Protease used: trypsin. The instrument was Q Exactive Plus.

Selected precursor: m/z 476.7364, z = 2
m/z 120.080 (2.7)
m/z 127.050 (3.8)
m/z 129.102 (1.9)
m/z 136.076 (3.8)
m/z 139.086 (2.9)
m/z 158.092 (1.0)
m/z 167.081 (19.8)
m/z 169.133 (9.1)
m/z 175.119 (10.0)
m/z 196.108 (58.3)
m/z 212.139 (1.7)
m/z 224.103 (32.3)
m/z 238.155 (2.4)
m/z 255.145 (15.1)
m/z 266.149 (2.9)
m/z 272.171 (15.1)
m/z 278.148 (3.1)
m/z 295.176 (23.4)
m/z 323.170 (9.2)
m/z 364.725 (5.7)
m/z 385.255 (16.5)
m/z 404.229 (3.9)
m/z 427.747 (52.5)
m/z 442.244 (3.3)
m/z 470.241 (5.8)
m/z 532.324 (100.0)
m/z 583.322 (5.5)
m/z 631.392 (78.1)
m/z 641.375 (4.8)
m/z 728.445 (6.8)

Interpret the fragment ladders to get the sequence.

Converting the precursor at m/z 476.7364 (2+) to neutral mass gives 951.458 Da.

y ladder from the C-terminus, baseline water + proton = 19.018:
y1 175.119: +156.101 = R
y2 272.171: +97.052 = P
y3 385.255: +113.084 = L/I
y4 532.324: +147.069 = F
y5 631.392: +99.068 = V
y6 728.445: +97.053 = P
What remains between the final y ion and the whole peptide (MH+)? 224.02 = an unread stretch

Sequence with mass gaps: [224.02]PVFLPR. Mass does not tell L from I, so L stands for either.

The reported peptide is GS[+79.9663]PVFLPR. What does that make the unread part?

GS[+79.9663] accounts for the 224.02 gap (calc. 224.020).
Peptide mass: 951.458 Da (calculated).

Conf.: 0.99
Identified fragments: 120.080 Imm-F | 127.050 b2-H3PO4+ | 158.092 y1-NH3+ | 175.119 y1+ | 224.103 b3-H3PO4+ | 255.145 y2-NH3+ | 272.171 y2+ | 323.170 b4-H3PO4+ | 364.725 y6++ | 385.255 y3+ | 427.747 parent-H3PO4++ | 470.241 b5-H3PO4+ | 532.324 y4+ | 583.322 b6-H3PO4+ | 631.392 y5+ | 728.445 y6+